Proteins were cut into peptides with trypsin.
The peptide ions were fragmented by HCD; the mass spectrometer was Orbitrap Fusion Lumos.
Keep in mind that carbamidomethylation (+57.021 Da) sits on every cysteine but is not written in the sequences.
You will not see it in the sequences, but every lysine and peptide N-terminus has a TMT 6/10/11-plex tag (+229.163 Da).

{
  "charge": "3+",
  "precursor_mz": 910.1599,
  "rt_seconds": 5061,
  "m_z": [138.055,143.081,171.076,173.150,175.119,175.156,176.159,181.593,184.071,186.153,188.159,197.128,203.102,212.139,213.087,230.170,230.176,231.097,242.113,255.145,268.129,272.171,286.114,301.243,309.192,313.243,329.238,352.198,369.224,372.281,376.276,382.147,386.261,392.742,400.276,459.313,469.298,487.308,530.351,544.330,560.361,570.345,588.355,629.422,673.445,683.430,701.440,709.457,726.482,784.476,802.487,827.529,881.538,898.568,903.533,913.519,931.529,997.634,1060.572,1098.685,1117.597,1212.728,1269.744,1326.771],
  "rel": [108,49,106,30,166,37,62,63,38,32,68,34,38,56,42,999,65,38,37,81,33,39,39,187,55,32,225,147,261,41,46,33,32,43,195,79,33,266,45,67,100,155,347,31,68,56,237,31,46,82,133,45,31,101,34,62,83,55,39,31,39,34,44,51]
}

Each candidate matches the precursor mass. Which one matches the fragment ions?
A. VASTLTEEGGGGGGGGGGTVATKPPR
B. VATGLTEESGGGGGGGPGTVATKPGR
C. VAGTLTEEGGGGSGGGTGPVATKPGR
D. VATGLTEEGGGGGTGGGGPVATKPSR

Best fit: A

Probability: 99%
Peak labels:
175.12: y1
203.10: internal-TE-28
213.09: internal-TE-18
230.17: tag ion
231.10: internal-TE
255.15: y2-17
272.17: y2
301.24: a1
329.24: b1
352.20: y3-17
369.22: y3
372.28: a2
400.28: b2
459.31: a3
469.30: b3-18
487.31: b3
530.35: internal-ATK
560.36: a4
570.35: b4-18
588.36: b4
629.42: internal-VATK
673.45: a5
683.43: b5-18
701.44: b5
709.46: y4-17
726.48: y4
784.48: b6-18
802.49: b6
827.53: y5
881.54: y6-17
898.57: y6
903.53: a7
913.52: b7-18
931.53: b7
997.63: y7
1060.57: b8
1098.69: y8
1117.60: b9
1212.73: y10
1269.74: y11
1326.77: y12